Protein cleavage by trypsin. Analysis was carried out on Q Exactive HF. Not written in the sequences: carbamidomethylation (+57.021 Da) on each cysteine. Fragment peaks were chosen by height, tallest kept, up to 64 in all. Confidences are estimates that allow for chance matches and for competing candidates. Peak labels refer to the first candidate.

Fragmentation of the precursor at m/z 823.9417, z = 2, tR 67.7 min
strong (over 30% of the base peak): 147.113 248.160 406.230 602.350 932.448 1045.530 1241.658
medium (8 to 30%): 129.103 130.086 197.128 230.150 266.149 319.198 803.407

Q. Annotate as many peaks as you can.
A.
- 147.113: y1
- 248.160: y2
- 319.198: y3
- 406.230: y4
- 602.350: y6
- 803.407: b7
- 932.448: b8
- 1045.530: b9
- 1241.658: b11
- 129.103: y1-H2O
- 130.086: y1-NH3
- 230.150: y2-H2O
- 197.128: internal PV

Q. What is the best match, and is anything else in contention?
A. VFGDRIDEIPVSATK
ID confidence: 99%